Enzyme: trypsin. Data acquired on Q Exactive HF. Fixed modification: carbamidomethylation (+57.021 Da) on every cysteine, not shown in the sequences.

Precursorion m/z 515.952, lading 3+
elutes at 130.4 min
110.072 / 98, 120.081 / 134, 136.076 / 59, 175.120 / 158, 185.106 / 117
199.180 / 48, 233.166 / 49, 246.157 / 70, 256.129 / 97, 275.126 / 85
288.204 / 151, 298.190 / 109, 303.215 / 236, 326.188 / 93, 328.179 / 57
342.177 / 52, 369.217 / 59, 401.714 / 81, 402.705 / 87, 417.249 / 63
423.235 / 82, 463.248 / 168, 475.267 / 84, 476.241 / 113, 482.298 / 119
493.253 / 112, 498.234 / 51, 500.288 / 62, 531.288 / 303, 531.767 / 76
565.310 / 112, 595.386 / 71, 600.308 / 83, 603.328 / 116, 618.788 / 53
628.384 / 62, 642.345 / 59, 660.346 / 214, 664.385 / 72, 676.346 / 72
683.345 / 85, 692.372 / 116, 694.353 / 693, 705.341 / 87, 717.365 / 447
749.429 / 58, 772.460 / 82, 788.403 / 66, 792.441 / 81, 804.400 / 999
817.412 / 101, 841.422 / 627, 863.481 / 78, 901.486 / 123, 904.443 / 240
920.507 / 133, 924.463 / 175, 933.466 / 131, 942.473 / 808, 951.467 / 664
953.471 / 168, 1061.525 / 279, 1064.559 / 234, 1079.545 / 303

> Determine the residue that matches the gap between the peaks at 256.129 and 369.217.
A gap of 113.088 fits leucine or isoleucine (L/I), residue mass 113.084.

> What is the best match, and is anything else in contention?
- SPALLLFSGGGAGDKR [confident, 99%]

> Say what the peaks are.
immonium F at 120.081 | y1 at 175.120 | b3 at 256.129 | y2 at 303.215 | b4 at 369.217 | y9^2 at 402.705 | y4 at 475.267 | y10^2 at 476.241 | b5 at 482.298 | b6 at 595.386 | y6 at 603.328 | y7 at 660.346 | y8 at 717.365 | y9 at 804.400 | y10-H2O at 933.466 | y10 at 951.467 | y11 at 1064.559
Looks chimeric with: IWYHTFYNELR [z=3] - y2 at 288.204 | y3 at 417.249 | y4 at 531.288 | y5 at 694.353 | y6 at 841.422 | y7 at 942.473